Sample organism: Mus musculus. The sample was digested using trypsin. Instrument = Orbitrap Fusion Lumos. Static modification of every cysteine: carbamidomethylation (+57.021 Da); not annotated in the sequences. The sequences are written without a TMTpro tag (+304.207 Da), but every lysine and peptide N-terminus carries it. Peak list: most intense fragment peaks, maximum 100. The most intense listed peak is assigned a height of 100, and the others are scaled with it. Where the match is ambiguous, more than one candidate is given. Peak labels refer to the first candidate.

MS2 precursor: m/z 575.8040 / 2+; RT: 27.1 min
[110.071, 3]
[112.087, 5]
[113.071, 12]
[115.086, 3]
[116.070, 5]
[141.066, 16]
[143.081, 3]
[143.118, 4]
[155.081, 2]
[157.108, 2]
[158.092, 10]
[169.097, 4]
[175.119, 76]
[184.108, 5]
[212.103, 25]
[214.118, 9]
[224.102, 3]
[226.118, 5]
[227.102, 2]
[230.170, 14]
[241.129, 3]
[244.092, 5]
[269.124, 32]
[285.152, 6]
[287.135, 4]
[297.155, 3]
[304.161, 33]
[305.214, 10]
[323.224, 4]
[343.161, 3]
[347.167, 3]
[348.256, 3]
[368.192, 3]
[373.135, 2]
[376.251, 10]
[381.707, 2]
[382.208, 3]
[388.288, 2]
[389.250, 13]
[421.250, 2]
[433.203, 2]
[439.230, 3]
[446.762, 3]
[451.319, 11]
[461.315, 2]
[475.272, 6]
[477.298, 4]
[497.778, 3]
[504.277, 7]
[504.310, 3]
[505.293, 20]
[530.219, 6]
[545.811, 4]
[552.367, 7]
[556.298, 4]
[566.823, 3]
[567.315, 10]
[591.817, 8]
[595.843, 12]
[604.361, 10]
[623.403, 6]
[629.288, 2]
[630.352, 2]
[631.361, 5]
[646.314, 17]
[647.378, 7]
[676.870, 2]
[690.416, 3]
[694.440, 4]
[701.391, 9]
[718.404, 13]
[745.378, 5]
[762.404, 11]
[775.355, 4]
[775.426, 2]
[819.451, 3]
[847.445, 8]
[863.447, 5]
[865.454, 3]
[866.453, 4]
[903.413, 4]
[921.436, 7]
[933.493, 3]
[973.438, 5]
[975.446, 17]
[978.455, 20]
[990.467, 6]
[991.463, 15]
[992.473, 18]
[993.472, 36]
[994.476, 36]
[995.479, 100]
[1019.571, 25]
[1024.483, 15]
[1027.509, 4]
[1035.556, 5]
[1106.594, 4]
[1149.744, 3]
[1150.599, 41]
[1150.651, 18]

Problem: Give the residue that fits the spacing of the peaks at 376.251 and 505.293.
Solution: The observed gap, 129.042, agrees with the residue mass of glutamate (E), 129.043.

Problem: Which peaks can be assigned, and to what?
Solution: 175.119 y1 | 304.161 y2 | 433.203 y3 | 646.314 y5 | 775.355 y6 | 376.251 b1 | 505.293 b2 | 604.361 b3 | 718.404 b4 | 847.445 b5 | 157.108 y1-H2O | 158.092 y1-NH3 | 287.135 y2-NH3 | 530.219 y4-NH3 | 629.288 y5-NH3 | 348.256 a1 | 477.298 a2 | 819.451 a5 | 1150.599 precursor | 343.161 EVN internal | 373.135 NEE internal | 112.087 immonium R-NH3 | 305.214 intact tag

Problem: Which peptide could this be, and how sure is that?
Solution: AEVNEER
Estimated confidence: almost certain, 98%

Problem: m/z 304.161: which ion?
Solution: Ion y2 is the peak at m/z 304.161: the last 2 residues (ER), charge 1+.

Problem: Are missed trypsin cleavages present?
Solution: Missed cleavages: none.

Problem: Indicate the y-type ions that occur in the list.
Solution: y1, y2, y3, y5 and y6.